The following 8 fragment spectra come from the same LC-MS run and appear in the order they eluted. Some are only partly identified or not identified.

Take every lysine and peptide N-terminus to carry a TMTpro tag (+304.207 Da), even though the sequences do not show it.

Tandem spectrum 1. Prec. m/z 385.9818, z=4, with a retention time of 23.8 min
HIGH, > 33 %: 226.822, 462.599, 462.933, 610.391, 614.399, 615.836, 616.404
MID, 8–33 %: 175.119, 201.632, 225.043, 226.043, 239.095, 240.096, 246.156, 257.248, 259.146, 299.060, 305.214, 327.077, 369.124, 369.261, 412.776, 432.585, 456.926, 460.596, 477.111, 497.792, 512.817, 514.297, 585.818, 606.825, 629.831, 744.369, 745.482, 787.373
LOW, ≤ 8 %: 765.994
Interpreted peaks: 175.119 y1, 201.632 y3++, 246.156 y2, 259.146 y4++, 305.214 intact tag, 369.261 b1++, 412.776 b2++, 432.585 b6+++, 512.817 b4++, 787.373 y7-NH3
Proposed peptides:
1. KSAEDRAR (95%)
Calculated mass: 1539.8978 Da
Explained intensity: 19%
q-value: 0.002
Precursor neutral mass: 1539.898 Da

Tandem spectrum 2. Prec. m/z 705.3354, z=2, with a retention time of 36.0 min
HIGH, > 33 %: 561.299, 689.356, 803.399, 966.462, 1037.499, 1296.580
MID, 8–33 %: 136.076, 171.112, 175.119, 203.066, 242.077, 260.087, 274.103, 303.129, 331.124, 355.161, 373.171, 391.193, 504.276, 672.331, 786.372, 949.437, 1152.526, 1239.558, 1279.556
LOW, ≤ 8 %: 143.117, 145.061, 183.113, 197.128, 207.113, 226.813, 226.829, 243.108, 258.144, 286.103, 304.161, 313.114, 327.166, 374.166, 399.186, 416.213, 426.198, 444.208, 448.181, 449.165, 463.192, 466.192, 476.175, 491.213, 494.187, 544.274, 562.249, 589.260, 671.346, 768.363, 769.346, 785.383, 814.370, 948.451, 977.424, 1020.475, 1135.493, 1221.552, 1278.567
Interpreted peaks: 175.119 y1, 304.161 y2, 374.166 y3-NH3, 391.193 y3, 504.276 y4
Proposed peptides:
1. HDM(+15.99)DSLSER (65%)
Precursor neutral mass: 1408.656 Da

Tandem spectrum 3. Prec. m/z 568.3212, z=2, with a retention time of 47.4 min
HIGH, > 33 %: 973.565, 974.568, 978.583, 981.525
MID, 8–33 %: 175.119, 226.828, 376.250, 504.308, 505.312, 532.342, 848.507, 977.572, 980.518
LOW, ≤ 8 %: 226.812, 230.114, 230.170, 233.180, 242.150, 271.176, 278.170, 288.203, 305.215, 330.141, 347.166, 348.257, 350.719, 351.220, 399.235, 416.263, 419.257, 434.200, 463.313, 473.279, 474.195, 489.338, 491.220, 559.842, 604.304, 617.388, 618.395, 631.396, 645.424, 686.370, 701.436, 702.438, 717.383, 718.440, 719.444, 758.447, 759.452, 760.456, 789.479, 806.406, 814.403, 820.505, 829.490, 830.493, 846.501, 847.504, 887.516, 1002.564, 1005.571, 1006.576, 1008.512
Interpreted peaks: 175.119 y1, 305.215 intact tag, 330.141 y3-NH3, 347.166 y3, 419.257 b1, 434.200 y4, 474.195 y5-NH3, 491.220 y5, 532.342 b2, 604.304 y6, 645.424 b3, 702.438 b4, 717.383 y7, 789.479 b5, 846.501 b6
Proposed peptides:
1. NLLGSGDR (90%)
Calculated mass: 1134.6318 Da
Explained intensity: 14%
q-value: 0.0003
Precursor neutral mass: 1134.628 Da

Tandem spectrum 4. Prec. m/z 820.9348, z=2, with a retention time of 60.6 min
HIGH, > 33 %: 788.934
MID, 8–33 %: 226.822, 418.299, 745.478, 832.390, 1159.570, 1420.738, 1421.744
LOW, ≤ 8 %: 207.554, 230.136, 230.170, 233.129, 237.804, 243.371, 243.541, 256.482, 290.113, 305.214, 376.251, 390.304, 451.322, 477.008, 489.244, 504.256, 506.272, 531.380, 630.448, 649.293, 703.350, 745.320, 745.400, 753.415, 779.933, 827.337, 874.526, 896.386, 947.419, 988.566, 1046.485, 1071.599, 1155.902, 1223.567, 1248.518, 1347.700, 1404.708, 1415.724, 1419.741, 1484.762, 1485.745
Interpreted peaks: 305.214 intact tag, 390.304 a1, 418.299 b1, 489.244 y4-NH3, 506.272 y4, 531.380 b2, 630.448 b3, 703.350 y6-CH4SO, 745.478 b4, 788.934 parent-CH4SO++, 832.390 y7-CH4SO, 874.526 b5, 896.386 y7, 947.419 y8-CH4SO, 988.566 b6, 1046.485 y9-CH4SO, 1071.599 b7-CH4SO, 1159.570 y10-CH4SO, 1223.567 y10
Proposed peptides:
1. ILVDENM(+15.99)PYAR (99%)
Calculated mass: 1639.8564 Da
Explained intensity: 56%
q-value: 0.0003
Precursor neutral mass: 1639.855 Da

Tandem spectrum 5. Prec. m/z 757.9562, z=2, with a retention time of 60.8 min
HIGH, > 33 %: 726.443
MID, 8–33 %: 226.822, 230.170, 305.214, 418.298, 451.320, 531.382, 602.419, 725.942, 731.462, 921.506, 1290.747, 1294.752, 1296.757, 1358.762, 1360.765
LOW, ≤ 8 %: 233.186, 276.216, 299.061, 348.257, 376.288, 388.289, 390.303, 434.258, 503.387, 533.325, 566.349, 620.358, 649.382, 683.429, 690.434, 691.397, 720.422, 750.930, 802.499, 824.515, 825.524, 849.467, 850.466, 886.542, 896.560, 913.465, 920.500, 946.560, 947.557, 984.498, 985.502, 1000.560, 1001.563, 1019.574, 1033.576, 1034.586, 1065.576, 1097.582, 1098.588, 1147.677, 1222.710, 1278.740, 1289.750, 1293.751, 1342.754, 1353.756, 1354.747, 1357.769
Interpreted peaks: 305.214 intact tag, 434.258 b1, 451.320 y1, 533.325 b2, 620.358 b3, 691.397 b4, 824.515 y4
Proposed peptides:
1. EVSAPYIK (90%)
Calculated mass: 1513.9001 Da
Explained intensity: 9%
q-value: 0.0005
Precursor neutral mass: 1513.898 Da
Probable co-eluting peptide: LIAEAM(+15.99)DK (2+, m/z 757.94): 531.382 b2, 566.349 y2, 602.419 b3, 731.462 b4, 802.499 b5, 913.465 y5, 984.498 y6, 1097.582 y7

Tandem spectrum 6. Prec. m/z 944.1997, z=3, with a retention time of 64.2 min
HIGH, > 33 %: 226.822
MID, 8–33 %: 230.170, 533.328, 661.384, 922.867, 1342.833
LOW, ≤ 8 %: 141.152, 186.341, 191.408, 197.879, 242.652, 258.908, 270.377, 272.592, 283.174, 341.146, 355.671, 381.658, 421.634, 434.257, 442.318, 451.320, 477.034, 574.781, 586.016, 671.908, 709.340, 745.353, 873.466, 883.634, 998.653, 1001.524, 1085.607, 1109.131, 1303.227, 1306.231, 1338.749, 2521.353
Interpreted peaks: 341.146 internal-QPD, 434.257 b1, 442.318 y2++, 451.320 y1, 533.328 b2, 661.384 b3, 671.908 y7++, 873.466 b5, 883.634 y2, 922.867 parent-CH4SO+++, 998.653 y3, 1001.524 b6, 1085.607 y14++, 1342.833 y7
Proposed peptides:
1. EVQPDQM(+15.99)INISGSLDKK (99%)
Calculated mass: 2829.5728 Da
Explained intensity: 37%
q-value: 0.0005
Precursor neutral mass: 2829.577 Da

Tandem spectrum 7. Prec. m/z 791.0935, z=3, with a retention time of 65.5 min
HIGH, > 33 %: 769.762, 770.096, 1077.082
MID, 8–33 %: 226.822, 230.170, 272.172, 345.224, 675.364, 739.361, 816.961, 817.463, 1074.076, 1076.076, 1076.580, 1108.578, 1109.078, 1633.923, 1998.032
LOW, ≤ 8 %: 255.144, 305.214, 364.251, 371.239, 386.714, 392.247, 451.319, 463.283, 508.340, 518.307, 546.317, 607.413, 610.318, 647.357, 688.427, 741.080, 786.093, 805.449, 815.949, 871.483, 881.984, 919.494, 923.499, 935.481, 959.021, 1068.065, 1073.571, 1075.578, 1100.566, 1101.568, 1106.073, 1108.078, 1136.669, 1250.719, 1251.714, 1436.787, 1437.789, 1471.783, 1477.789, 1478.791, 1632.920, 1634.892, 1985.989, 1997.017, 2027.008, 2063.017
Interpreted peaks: 255.144 y2-NH3, 272.172 y2, 305.214 intact tag, 364.251 a1, 371.239 y3, 392.247 b1, 463.283 b2, 518.307 y4, 546.317 b3-CH4SO, 610.318 b3, 647.357 y5, 675.364 b4-CH4SO, 739.361 b4, 769.762 parent-CH4SO+++, 770.096 parent-CH4SO+++ isotope, 816.961 y11++, 817.463 y11++ isotope, 871.483 b6-CH4SO, 935.481 b6, 1136.669 y7, 1250.719 y8, 1251.714 y8 isotope, 1436.787 y9, 1437.789 y9 isotope, 1632.920 y11, 1633.923 y11 isotope
Proposed peptides:
1. SAM(+15.99)EPVWNGKEFVPR (90%)
Calculated mass: 2370.2651 Da
Explained intensity: 48%
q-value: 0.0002
Precursor neutral mass: 2370.259 Da

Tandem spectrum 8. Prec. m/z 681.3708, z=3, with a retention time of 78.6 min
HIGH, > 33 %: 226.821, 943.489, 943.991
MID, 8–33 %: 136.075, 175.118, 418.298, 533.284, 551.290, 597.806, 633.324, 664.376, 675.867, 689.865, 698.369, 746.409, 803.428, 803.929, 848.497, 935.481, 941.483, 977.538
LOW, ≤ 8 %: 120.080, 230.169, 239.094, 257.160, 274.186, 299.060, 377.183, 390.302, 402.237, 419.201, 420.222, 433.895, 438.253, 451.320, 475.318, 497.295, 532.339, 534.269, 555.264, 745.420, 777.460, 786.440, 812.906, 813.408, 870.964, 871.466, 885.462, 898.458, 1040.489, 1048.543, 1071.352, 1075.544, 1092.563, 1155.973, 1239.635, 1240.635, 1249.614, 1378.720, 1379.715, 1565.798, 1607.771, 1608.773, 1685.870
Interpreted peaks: 120.080 F immonium, 136.075 Y immonium, 175.118 y1, 257.160 y2-NH3, 274.186 y2, 377.183 internal-NYV, 390.302 a1, 402.237 b5++, 418.298 b1, 419.201 internal-DRF, 420.222 y3-NH3, 475.318 b2, 532.339 b3, 533.284 b7++, 534.269 y4-NH3, 551.290 y4, 597.806 b8++, 633.324 b9++, 664.376 y5, 689.865 b10++, 698.369 y11++, 746.409 b11++, 777.460 y6, 786.440 b5-NH3, 803.428 b12++, 803.929 b12++ isotope, 812.906 y14++, 813.408 y14++ isotope, 848.497 y7, 977.538 y8, 1048.543 b7-NH3, 1075.544 y9-NH3, 1092.563 y9, 1239.635 y10, 1240.635 y10 isotope, 1378.720 b10, 1379.715 b10 isotope, 1607.771 y14-NH3, 1608.773 y14-NH3 isotope
Proposed peptides:
1. IGGDRFDEAIINYVR (99%)
Calculated mass: 2041.0917 Da
Explained intensity: 53%
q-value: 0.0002
Precursor neutral mass: 2041.091 Da

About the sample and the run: For digestion, trypsin was used. MS instrument: Orbitrap Fusion Lumos.